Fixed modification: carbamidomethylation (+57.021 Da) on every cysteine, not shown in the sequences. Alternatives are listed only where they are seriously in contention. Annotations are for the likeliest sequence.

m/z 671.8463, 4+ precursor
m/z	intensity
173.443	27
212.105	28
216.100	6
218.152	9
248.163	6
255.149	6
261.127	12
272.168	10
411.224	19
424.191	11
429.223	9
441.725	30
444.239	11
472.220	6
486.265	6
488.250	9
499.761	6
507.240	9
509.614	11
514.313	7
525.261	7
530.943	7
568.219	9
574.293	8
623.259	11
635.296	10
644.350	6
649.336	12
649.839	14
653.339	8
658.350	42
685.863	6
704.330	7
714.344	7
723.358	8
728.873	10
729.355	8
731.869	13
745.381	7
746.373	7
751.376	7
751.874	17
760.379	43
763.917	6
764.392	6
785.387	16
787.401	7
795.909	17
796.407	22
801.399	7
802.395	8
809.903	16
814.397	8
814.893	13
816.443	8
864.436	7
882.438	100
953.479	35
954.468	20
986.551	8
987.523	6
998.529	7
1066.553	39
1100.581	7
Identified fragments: 248.163 (y2) | 411.224 (y3) | 574.293 (y4) | 785.387 (y6) | 882.438 (y7) | 441.725 (y7 2+) | 953.479 (y8) | 1066.553 (y9) | 816.443 (b7) | 986.551 (b9) | 1100.581 (b10) | 658.350 (b13 2+) | 731.869 (b14 2+) | 488.250 (b14 3+) | 760.379 (b15 2+) | 809.903 (b16 2+) | 653.339 (y5-H2O) | 864.436 (y7-H2O) | 525.261 (y9-NH3 2+) | 649.336 (b13-H2O 2+) | 649.839 (b13-NH3 2+) | 723.358 (b14-NH3 2+) | 751.376 (b15-H2O 2+) | 751.874 (b15-NH3 2+) | 801.399 (b16-NH3 2+) | 998.529 (b20-H2O 2+) | 212.105 (internal PN) | 216.100 (internal NT) | 261.127 (internal PY) | 424.191 (internal PYY) | 472.220 (internal PNPY)
Matches: {"KISEKETGLNTGGM[Oxidation]GVIAPNPYYTK": "99%"}
Elemental formula: C118H190N30O39S; Calculated monoisotopic mass: 2683.3527 Da; Mass error: +1.3 ppm; Bond coverage: 13 of 24; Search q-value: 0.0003; Source protein: Phosphoribosylamine--glycine ligase (purD, Q8REV7); Organism: Fusobacterium nucleatum

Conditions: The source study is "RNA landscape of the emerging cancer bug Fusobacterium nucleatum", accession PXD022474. Organism of origin: Fusobacterium nucleatum subsp. nucleatum ATCC 23726. The sample: strain: ATCC 23726. Enzyme: trypsin. Precursors were fragmented using HCD; instrument: Orbitrap Fusion.